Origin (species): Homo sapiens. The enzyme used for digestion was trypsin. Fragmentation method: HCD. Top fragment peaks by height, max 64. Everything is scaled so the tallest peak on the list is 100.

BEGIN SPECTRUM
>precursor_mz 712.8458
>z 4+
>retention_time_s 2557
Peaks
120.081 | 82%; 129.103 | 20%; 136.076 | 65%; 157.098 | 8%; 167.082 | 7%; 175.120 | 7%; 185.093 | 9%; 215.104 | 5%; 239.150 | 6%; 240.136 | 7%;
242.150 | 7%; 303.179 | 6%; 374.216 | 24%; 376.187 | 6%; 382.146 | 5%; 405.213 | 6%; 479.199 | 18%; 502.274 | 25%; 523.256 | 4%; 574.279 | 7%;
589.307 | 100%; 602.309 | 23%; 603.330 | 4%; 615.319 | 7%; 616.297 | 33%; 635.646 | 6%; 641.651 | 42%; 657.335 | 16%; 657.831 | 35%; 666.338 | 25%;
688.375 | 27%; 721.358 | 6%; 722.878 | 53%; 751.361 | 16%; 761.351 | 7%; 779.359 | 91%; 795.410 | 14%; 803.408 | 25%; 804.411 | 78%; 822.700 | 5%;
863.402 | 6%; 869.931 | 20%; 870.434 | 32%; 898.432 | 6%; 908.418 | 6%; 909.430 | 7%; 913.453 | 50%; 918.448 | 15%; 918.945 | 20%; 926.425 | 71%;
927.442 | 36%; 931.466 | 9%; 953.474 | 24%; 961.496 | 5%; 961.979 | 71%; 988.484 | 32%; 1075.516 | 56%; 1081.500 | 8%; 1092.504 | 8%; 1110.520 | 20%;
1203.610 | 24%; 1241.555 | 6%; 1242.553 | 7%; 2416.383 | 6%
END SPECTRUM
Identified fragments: y1 +R (175.12) | y2 +Q (303.18) | y3 +A (374.22) | y4 +Q (502.27) | y5 +S (589.31) | y6 +V (688.38) | y7 +D (803.41) | y8 +Q (931.47) | y9 +G (988.48) | y10 +S (1075.52) | y11 +K (1203.61) | y11²⁺ (602.31) | y12²⁺ +Q (666.34) | y13²⁺ +L (722.88) | y14²⁺ +Y (804.41) | y15²⁺ +M (869.93) | y16²⁺ +S (913.45) | y17²⁺ +P (961.98) | y17³⁺ (641.65) | b6 (616.30) | b7 +Y (779.36) | b8 +F (926.43) | b10 +PS (1110.52) | b11 +M (1241.56) | y12-H2O²⁺ (657.34) | y12-NH3²⁺ (657.83) | y14-H2O²⁺ (795.41) | y17-NH3²⁺ (953.47) | b7-H2O (761.35) | b8-H2O (908.42) | b10-H2O (1092.50) | a7 (751.36) | a8 (898.43) | int. PS-CO (157.10) | int. PS-H2O (167.08) | int. PS (185.09) | int. DV (215.10) | int. LQ (242.15) | int. SMY (382.15) | int. YLQ (405.21) | int. PSMY (479.20) | imm F (120.08) | imm Y (136.08) | y15²⁺+i (870.43) | b11+i (1242.55)
Interpretation: KDDVTGYFPSMYLQKSGQDVSQAQR 99%
Mods: none; Formula: C123H190N34O42S; Theoretical neutral mass: 2847.3498 Da; Mass error: +1.5 ppm; Bond coverage: 19 of 24; Measured neutral mass: 2847.354 Da; Order not shown by the fragments: K1-G6